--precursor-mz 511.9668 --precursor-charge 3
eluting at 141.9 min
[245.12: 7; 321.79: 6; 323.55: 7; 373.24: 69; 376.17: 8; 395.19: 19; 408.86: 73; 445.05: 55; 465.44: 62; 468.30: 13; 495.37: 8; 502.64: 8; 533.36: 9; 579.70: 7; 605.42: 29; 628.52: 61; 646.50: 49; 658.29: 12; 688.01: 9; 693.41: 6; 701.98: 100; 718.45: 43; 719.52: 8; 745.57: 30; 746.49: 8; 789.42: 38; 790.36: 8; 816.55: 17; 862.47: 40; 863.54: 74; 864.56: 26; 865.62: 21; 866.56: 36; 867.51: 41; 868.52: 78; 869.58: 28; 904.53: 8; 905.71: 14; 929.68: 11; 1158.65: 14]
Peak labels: 376.17 = y3 +PFI, 605.42 = y5 +ND, 718.45 = y6 +I, 789.42 = y7 +A, 533.36 = b2 +[+304.2071]-VE, 646.50 = b3 +I, 745.57 = b4 +V, 816.55 = b5 +A, 408.86 = b5++, 929.68 = b6 +I, 465.44 = b6++, 1158.65 = b8 +ND, 579.70 = b8++, 628.52 = b9++ +P, 701.98 = b10++ +F, 719.52 = y6 isotope, 746.49 = b4 isotope, 790.36 = y7 isotope
Suggested sequence: [+304.2071]-VEIVAINDPFI
P(correct): 99%
Runners-up: none
Chemical formula: C66[13C]7H117N13[15N]2O20; Mass error: +0.7 ppm; Measured neutral mass: 1532.879 Da; Termini: one end was not made by the enzyme

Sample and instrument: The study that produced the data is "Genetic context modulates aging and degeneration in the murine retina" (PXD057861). The sample originates from Mus musculus. The protease here was trypsin. Acquisition: CID on Orbitrap Eclipse. The fragment scans are low resolution (about ±0.5 m/z).